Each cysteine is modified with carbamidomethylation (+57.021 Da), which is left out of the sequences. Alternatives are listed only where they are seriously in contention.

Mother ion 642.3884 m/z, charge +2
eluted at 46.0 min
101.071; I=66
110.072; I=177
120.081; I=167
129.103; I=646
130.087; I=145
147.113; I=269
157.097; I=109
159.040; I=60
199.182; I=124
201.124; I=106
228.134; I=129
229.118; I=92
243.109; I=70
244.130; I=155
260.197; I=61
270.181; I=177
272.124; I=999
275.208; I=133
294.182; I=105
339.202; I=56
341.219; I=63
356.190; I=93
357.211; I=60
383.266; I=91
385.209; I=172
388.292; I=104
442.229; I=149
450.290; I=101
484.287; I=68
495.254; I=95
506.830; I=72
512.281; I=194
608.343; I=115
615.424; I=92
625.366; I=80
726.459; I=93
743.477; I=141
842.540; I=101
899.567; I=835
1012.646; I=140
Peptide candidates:
1. [Carbamyl]-DLIGVQNLLKK, secure
Mods: carbamylation on the N-terminus
Chemical formula: C57H102N16O17
Theoretical neutral mass: 1282.7609 Da
Precursor mass error: +1.1 ppm
Species: Homo sapiens
Precursor neutral mass: 1282.762 Da
Fragment assignments:
101.071; I=66 <imm Q>
110.072; I=177 <none>
120.081; I=167 <none>
129.103; I=646 <y1-18>
130.087; I=145 <y1-17>
147.113; I=269 <y1>
157.097; I=109 <int GV>
159.040; I=60 <b1>
199.182; I=124 <none>
201.124; I=106 <none>
228.134; I=129 <int VQ>
229.118; I=92 <none>
243.109; I=70 <int QN>
244.130; I=155 <a2>
260.197; I=61 <none>
270.181; I=177 <int IGV>
272.124; I=999 <b2>
275.208; I=133 <y2>
294.182; I=105 <none>
339.202; I=56 <none>
341.219; I=63 <int NLL>
356.190; I=93 <none>
357.211; I=60 <a3>
383.266; I=91 <int LIGV>
385.209; I=172 <b3>
388.292; I=104 <y3>
442.229; I=149 <b4>
450.290; I=101 <y8^2>
484.287; I=68 <none>
495.254; I=95 <none>
506.830; I=72 <y9^2>
512.281; I=194 <none>
608.343; I=115 <none>
615.424; I=92 <y5>
625.366; I=80 <none>
726.459; I=93 <none>
743.477; I=141 <y6>
842.540; I=101 <y7>
899.567; I=835 <y8>
1012.646; I=140 <y9>

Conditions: Organism(s): Homo sapiens. Sample conditions: material: lung tissue; clinical group: adjacent non-tumor lung; method: label-free LC-MS/MS, Q Exactive, basic reversed-phase fractionation; fraction: bRPLC fraction 08. The peptides come from proteins digested with trypsin. Fragmentation technique: HCD.